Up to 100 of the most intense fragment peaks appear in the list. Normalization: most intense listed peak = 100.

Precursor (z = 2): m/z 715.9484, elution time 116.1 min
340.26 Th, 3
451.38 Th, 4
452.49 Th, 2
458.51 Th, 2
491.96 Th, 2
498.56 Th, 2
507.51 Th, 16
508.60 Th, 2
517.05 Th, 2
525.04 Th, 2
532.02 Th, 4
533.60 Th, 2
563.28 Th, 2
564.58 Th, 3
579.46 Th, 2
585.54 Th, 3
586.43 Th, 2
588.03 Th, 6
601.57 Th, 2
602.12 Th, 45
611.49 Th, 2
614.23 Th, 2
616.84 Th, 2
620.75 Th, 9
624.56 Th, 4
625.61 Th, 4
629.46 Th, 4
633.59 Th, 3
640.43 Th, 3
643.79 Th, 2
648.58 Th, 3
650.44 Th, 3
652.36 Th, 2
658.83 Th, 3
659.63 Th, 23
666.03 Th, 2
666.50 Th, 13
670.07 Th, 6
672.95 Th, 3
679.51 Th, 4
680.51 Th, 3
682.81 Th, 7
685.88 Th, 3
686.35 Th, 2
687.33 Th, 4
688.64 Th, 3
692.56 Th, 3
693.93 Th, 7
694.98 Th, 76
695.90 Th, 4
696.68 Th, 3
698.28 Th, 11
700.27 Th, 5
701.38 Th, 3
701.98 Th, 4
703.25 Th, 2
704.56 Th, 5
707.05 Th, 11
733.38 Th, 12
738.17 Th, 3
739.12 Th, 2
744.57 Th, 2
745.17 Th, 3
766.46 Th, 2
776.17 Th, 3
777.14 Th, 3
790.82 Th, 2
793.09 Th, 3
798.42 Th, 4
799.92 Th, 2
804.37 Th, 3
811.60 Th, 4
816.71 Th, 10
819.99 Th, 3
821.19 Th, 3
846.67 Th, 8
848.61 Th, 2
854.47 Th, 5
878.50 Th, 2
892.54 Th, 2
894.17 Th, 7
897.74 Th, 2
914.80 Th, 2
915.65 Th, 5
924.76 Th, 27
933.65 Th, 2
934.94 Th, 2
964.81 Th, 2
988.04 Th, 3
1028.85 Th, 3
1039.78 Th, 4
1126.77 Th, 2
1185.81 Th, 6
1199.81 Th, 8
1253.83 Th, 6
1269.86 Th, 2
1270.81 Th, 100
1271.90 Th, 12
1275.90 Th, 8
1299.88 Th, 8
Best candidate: (tmtpro)-SDILLSLRPL
Estimated confidence: almost certain, 99%
Chemical formula: C59[13C]7H116N14[15N]2O18
Monoisotopic mass: 1429.8829 Da
Precursor error: -0.5 ppm
Matched intensity: 27%
Cleavages seen: 8 of 9
Species: Mus musculus
Peak identities: 498.56 -> y4, 507.51 -> b2, 508.60 -> b2+i, 585.54 -> y5, 602.12 -> b8(2+), 620.75 -> b3, 698.28 -> y6, 707.05 -> precursor-18(2+), 733.38 -> b4, 811.60 -> y7, 846.67 -> b5, 915.65 -> b6-18, 924.76 -> y8, 933.65 -> b6, 1028.85 -> b7-18, 1039.78 -> y9, 1185.81 -> b8-17, 1299.88 -> b9

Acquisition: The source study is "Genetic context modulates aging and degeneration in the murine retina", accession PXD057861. Sampled organism(s): Mus musculus. Proteomics part of a multi-omics study of retinal aging across nine genetically diverse mouse strains (C57BL/6J, 129S1/SvImJ, NZO/HlLtJ, WSB/EiJ, CAST/EiJ, PWK/PhJ, NOD/ShiLtJ, A/J, BALB/cJ) at 4, 12 and 18+ months in both sexes. Retinal samples were randomized into TMTpro 16-plex multiplexes with a pooled carrier channel, so each run mixes strains and ages. Proteolysis: trypsin. Precursors were fragmented using CID; instrument: Orbitrap Eclipse. Low-resolution MS/MS; allow 0.5 m/z on fragment masses.